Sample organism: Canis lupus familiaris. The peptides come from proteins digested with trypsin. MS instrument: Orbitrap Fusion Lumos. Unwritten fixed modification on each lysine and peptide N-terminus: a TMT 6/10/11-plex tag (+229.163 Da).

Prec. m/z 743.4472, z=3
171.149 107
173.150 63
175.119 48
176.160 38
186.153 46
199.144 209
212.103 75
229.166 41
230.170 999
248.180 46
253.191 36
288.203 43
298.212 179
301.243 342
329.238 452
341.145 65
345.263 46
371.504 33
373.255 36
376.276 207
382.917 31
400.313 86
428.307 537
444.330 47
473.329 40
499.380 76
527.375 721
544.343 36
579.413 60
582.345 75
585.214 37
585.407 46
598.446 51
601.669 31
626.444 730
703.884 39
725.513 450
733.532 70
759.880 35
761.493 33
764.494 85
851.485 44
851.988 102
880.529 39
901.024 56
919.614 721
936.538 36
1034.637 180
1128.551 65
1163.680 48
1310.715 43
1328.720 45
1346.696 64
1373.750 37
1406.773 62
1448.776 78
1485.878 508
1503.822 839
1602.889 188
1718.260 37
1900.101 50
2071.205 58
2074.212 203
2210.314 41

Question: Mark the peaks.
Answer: y1 +K (376.276), y2 +K (733.532), y3 +W (919.614), y4 +D (1034.637), y5 +E (1163.680), y5^2 (582.345), y7 +NE (1406.773), y7^2 (703.884), y8 +P (1503.822), y9 +V (1602.889), y10^2 +V (851.485), y11^2 +V (901.024), y12 +V (1900.101), b1 +V (329.238), b2 +V (428.307), b3 +V (527.375), b4 +V (626.444), b5 +V (725.513), a1 (301.243), a2 (400.313), a3 (499.380), a4 (598.446), internal VV-CO (171.149), internal VV (199.144), internal PN (212.103), internal VVV (298.212), internal PNE (341.145), internal WK (544.343), internal PNEED (585.214), intact tag (230.170)

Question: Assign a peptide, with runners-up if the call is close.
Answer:
1) VVVVVPNEEDWKK (secure)

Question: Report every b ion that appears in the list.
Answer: b1, b2, b3, b4 and b5.

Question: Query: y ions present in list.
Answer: y1, y2, y3, y4, y5, y7, y8, y9, y10, y11 and y12.

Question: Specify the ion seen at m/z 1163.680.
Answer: m/z 1163.680: y5, the last 5 residues (EDWKK), charge 1+.

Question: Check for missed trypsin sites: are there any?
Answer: 1 missed: after K12.